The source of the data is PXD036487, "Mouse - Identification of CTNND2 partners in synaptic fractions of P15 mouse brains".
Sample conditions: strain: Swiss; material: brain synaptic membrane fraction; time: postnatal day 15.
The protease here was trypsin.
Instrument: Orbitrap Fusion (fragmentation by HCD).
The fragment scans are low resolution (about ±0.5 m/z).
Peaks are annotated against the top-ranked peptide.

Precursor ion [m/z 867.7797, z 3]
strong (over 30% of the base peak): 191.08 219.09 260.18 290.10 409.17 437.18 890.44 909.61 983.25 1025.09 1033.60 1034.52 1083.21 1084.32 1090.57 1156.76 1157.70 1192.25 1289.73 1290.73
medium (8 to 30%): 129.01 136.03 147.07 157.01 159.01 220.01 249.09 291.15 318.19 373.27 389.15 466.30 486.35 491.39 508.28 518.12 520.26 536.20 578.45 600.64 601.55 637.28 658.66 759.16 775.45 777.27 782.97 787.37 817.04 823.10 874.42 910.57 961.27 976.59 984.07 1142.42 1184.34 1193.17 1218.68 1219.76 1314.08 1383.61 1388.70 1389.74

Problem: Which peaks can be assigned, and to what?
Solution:
147.07 → y1 +K
260.18 → y2 +I
373.27 → y3 +I
486.35 → y4 +L
787.37 → y7 +GED
890.44 → y8 +C
1090.57 → y10 +SL
1218.68 → y11 +Q
1289.73 → y12 +A
1388.70 → y13 +V
759.16 → y14(2+) +K
874.42 → y16(2+) +DD
909.61 → y17(2+) +A
983.25 → y18(2+) +F
1033.60 → y19(2+) +T
1083.21 → y20(2+) +V
1156.76 → y21(2+) +F
1192.25 → y22(2+) +A
219.09 → b2 +AF
290.10 → b3 +A
437.18 → b4 +F
536.20 → b5 +V
637.28 → b6 +T
1383.61 → b13
129.01 → y1-18
191.08 → a2
409.17 → a4
508.28 → a5
1219.76 → y11 iso1
1290.73 → y12 iso1
1389.74 → y13 iso1

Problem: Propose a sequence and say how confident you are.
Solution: AFAFVTFADDKVAQSLCGEDLIIK [0.99]

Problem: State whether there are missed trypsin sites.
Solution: Yes; the enzyme missed 1, after K11.

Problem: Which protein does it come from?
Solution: TAR DNA-binding protein 43 (Tardbp, Q921F2), residues 228 to 251.

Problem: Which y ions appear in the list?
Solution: y1, y2, y3, y4, y7, y8, y10, y11, y12, y13, y14, y16, y17, y18, y19, y20, y21 and y22.